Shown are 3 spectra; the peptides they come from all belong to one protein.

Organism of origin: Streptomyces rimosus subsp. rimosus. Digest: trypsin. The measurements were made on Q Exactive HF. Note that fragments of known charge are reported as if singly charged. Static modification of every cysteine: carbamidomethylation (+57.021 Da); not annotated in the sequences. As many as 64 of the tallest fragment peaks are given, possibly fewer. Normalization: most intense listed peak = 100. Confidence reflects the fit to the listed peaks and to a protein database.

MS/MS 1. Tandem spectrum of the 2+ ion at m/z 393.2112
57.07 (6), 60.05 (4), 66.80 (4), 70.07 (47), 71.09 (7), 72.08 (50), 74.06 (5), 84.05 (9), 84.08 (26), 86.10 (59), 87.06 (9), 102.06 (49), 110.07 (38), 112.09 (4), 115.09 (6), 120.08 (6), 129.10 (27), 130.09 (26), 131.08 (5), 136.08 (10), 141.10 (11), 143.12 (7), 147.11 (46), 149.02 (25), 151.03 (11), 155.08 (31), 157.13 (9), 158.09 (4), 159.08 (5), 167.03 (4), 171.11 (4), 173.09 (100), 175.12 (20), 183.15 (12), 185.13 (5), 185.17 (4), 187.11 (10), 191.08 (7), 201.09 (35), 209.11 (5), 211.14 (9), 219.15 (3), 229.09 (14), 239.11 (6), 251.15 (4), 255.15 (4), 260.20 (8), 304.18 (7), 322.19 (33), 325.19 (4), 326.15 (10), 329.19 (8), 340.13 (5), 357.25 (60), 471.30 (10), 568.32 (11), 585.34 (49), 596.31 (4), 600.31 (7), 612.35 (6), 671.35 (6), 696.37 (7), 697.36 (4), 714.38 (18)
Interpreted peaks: 70.07 (imm. P) | 84.05 (imm. E-H2O) | 84.08 (imm. K-NH3) | 86.10 (imm. L/I) | 87.06 (imm. N) | 102.06 (imm. E) | 129.10 (y1-H2O) | 130.09 (y1-NH3) | 147.11 (y1) | 173.09 (a2) | 183.15 (PL-CO internal) | 201.09 (b2) | 211.14 (PL internal) | 229.09 (NN internal) | 260.20 (y2) | 325.19 (NPL internal) | 326.15 (NNP internal) | 357.25 (y3) | 471.30 (y4) | 568.32 (y5-NH3) | 585.34 (y5) | 696.37 (y6-H2O) | 697.36 (y6-NH3) | 714.38 (y6)
Likeliest peptide: AENNPLK - 99%

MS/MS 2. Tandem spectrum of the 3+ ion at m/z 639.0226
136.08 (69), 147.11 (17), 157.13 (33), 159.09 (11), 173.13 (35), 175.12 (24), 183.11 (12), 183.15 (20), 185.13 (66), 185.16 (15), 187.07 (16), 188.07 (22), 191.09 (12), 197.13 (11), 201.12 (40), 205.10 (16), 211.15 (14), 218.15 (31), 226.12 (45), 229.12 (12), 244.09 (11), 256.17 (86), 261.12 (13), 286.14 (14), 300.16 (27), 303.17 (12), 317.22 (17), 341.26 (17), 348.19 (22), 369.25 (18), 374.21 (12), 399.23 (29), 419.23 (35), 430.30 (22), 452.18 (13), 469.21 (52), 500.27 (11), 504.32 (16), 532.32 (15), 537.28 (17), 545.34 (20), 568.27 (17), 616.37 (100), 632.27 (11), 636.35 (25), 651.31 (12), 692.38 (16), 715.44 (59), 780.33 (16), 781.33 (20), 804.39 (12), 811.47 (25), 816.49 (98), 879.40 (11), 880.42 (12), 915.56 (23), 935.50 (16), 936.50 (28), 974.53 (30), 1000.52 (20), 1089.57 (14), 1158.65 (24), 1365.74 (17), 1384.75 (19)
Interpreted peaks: 136.08 (imm. Y) | 147.11 (y1) | 157.13 (a2) | 185.13 (b2) | 187.07 (GE internal) | 201.12 (y2-NH3) | 218.15 (y2) | 226.12 (PQ internal) | 229.12 (EV internal) | 244.09 (GGE internal) | 256.17 (b3) | 261.12 (YP internal) | 286.14 (GEV internal) | 300.16 (ADL internal) | 317.22 (y3) | 341.26 (a4) | 348.19 (ALY internal) | 369.25 (b4) | 374.21 (LYP internal) | 399.23 (VADL internal) | 419.23 (AALY internal) | 430.30 (y4) | 469.21 (PQGGE internal) | 504.32 (a5) | 532.32 (b5) | 545.34 (y5) | 568.27 (PQGGEV internal) | 616.37 (y6) | 692.38 (y14++) | 715.44 (y7) | 816.49 (y8) | 915.56 (y9) | 1000.52 (b10) | 1158.65 (y12) | 1365.74 (y14-H2O)
Likeliest peptide: LAALYPQGGEVTVADLVAK - 99%

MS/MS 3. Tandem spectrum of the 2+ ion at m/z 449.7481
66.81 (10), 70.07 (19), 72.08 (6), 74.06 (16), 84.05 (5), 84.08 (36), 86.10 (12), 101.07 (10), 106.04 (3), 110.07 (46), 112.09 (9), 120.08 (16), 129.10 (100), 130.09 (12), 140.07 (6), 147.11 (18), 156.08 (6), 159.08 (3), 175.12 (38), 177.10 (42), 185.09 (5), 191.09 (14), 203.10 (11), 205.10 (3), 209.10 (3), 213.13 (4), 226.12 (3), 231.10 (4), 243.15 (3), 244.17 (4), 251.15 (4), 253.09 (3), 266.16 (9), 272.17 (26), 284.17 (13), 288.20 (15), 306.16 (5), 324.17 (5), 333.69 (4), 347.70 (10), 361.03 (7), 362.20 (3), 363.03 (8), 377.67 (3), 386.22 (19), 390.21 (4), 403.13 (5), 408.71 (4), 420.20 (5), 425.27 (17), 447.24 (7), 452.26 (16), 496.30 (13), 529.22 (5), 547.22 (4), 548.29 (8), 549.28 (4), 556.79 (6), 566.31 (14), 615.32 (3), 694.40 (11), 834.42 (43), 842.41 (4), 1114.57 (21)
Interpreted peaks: 70.07 (imm. P) | 84.08 (imm. K-NH3) | 110.07 (imm. H) | 120.08 (imm. F) | 129.10 (y1-H2O) | 130.09 (y1-NH3) | 147.11 (y1) | 177.10 (a2) | 205.10 (b2) | 266.16 (y2-H2O) | 284.17 (y2) | 306.16 (PAH internal) | 347.70 (y6++) | 420.20 (NPAH internal) | 447.24 (b4) | 452.26 (y4) | 549.28 (y5-NH3) | 566.31 (y5) | 615.32 (b6) | 694.40 (y6)
Likeliest peptide: GFKNPAHK - 99%

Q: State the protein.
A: Large ribosomal subunit protein uL15 (rplO, A0ABY3Z4L2).

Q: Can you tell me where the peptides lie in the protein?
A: AENNPLK (2-8), GFKNPAHK (69-76), LAALYPQGGEVTVADLVAK (86-104).

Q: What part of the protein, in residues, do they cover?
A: The covered part amounts to 34 of 151 residues (23%).